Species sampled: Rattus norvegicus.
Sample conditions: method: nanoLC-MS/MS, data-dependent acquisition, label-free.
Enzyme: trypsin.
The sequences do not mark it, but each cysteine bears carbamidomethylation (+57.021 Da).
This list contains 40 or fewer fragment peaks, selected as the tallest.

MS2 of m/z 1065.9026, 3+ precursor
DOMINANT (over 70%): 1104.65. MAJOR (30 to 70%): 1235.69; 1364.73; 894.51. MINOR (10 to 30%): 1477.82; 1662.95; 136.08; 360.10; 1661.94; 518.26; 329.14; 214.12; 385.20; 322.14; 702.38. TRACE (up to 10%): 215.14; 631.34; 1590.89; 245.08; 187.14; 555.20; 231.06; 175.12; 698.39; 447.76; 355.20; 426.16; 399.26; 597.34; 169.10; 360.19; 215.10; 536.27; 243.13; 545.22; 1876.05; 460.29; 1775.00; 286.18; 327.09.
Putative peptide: GGVDDEVTLSAYITIALLEMPLPVTHSVVR
Probability correct: 0.99
Lower-ranked matches: none close
Modified residues: none | Molecular formula: C143H235N35O45S | Bond coverage: 14 of 29 | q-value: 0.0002 | Observed mass: 3194.686 Da | Stretches of unproven order: G1-V3, D5-I13, T14-I15, P21-L22, P23-V24, S27-V29
Assignments: 175.12 [y1], 460.29 [y4], 597.34 [y5], 698.39 [y6], 894.51 [y8], 447.76 [y8(2+)], 1104.65 [y10], 1235.69 [y11], 1364.73 [y12], 1477.82 [y13], 1590.89 [y14], 1661.94 [y15], 1876.05 [y17], 214.12 [b3], 329.14 [b4], 426.16 [b5-H2O], 555.20 [b6-H2O], 187.14 [TL-CO internal], 215.10 [VD internal], 215.14 [TL internal], 231.06 [DD internal], 243.13 [LE internal], 245.08 [DE internal], 286.18 [TIA internal], 322.14 [SAY internal], 360.10 [DDE internal], 399.26 [ITIA internal], 136.08 [imm Y], 1662.95 [y15 13C]